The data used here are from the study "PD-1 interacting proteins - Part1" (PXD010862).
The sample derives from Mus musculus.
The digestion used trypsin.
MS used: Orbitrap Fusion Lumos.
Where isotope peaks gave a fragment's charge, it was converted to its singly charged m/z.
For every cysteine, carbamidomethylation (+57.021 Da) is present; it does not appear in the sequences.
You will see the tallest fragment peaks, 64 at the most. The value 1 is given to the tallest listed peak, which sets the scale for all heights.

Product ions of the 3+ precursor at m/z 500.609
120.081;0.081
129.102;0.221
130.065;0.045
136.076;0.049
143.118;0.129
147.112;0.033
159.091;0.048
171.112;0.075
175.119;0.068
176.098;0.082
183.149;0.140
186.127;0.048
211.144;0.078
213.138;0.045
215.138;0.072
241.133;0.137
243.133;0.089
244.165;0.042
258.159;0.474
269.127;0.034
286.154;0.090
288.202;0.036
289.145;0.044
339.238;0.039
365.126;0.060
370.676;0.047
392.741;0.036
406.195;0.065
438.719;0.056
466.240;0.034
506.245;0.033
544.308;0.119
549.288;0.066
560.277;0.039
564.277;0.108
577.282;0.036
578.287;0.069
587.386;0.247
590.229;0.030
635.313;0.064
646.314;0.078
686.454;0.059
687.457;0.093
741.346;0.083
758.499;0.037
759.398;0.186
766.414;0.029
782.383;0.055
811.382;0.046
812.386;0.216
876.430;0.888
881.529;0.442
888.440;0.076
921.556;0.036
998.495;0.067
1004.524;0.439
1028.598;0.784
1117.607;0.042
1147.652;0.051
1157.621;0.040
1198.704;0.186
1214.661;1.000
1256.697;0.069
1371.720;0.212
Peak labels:
y1: 175.119
y4: 466.240
y8: 876.430
y8^2: 438.719
y9: 1004.524
y10: 1117.607
y11: 1214.661
b2: 286.154
a2: 258.159
int PIK: 339.238
immonium F: 120.081
immonium W: 159.091
Proposed peptides:
1. WVPIKPGQQGFSR, secure, 99%
Mods: none
Formula: C70H106N20O17
Bonds covered: 6 of 12
From protein: Ena/VASP-like protein (Evl, P70429)
Residues: 23-35
Protein's organism: Mus musculus
Neutral mass: 1498.805 Da
Residues whose order the peaks leave open: W1-V2, P6-Q9, G10-S12